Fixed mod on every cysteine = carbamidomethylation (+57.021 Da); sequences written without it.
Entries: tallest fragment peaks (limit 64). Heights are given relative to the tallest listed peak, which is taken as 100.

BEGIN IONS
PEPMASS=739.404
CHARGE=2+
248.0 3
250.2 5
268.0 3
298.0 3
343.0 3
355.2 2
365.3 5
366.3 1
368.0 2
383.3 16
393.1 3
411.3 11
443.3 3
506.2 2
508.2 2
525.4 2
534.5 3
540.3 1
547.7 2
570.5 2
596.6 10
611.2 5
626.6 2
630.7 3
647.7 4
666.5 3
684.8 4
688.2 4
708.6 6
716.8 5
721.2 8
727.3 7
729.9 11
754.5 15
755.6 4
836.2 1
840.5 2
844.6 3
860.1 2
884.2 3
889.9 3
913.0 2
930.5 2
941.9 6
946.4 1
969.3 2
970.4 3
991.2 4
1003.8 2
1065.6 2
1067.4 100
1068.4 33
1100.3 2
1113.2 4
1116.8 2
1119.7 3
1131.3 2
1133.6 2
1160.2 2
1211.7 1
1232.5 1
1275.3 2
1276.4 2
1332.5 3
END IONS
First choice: GPLE[Methyl]PSEPAVVAAAR
Chance of being right: 0.30
Lower-ranked matches: none close
Annotated peaks:
ion	m/z
y11	1067.4
y11 M+1	1068.4
a4	383.3
y8	754.5
b4	411.3
y12-18(2+)	596.6
b3-18	250.2
y8 M+1	755.6
b3	268.0
y10	970.4
b4-18	393.1
a12	1133.6
b13	1232.5

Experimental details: Species: Homo sapiens. Sample conditions: strain: MCF-7; material: cells; extract: immunoprecipitate, in-gel trypsin digest. Digestion of the proteins employed trypsin. Fragment masses are of low resolution, good to about 0.5 m/z.